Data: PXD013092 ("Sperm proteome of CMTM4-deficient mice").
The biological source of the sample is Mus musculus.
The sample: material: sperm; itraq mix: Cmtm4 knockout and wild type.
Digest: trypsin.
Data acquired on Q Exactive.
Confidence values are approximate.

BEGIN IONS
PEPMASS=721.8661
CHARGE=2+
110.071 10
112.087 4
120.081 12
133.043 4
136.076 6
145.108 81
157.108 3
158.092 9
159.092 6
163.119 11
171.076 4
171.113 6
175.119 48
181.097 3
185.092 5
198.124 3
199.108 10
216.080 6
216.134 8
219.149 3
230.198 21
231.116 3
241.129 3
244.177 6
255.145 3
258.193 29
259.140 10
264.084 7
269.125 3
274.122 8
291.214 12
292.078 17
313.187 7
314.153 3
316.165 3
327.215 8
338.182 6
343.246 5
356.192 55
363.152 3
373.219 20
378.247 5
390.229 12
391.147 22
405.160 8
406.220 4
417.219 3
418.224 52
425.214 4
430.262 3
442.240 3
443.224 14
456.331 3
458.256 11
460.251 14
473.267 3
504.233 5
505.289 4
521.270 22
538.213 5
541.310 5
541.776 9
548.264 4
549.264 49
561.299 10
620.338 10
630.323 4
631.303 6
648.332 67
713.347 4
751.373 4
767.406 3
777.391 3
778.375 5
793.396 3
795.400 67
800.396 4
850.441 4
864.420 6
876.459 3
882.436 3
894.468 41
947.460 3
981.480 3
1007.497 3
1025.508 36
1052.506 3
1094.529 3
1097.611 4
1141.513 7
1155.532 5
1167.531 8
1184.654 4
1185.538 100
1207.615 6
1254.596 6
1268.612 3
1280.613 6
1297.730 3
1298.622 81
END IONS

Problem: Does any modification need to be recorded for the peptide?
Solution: Yes; an iTRAQ 4-plex tag on the N-terminus and carbamidomethylation on C2.

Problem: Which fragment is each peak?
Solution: [(112.09, "imm R-NH3"), (120.08, "imm F"), (133.04, "imm C(cam)"), (145.11, "tag ion"), (157.11, "y1-H2O"), (158.09, "y1-NH3"), (171.11, "PT-CO internal"), (175.12, "y1"), (181.10, "PT-H2O internal"), (185.09, "SP internal"), (199.11, "PT internal"), (230.20, "a1"), (231.12, "MV internal"), (258.19, "b1"), (259.14, "y2-NH3"), (264.08, "C[Carbamidomethyl]M-CO internal"), (292.08, "C[Carbamidomethyl]M internal"), (356.19, "y3-NH3"), (373.22, "y3"), (390.23, "a2"), (391.15, "C[Carbamidomethyl]MV internal"), (418.22, "b2"), (442.24, "y4-H2O"), (443.22, "y4-NH3"), (460.25, "y4"), (521.27, "a3"), (538.21, "C[Carbamidomethyl]MVF internal"), (549.26, "b3"), (561.30, "y5"), (620.34, "a4"), (630.32, "b4-H2O"), (631.30, "y6-NH3"), (648.33, "b4"), (713.35, "prec-NH3++"), (767.41, "a5"), (777.39, "b5-H2O"), (778.38, "y7-NH3"), (795.40, "b5"), (864.42, "b6-H2O"), (876.46, "y8-H2O"), (882.44, "b6"), (894.47, "y8"), (1007.50, "y9-H2O"), (1025.51, "y9"), (1052.51, "b8-H2O"), (1167.53, "y10-H2O"), (1185.54, "y10"), (1268.61, "b10")]

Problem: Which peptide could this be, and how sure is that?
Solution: [iTRAQ4plex]-IC[Carbamidomethyl]MVFSTSPTR
Confidence in the match: 0.99

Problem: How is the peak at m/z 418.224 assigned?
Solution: Peak m/z 418.224 -> b2: the first 2 residues (IC), charge 1+.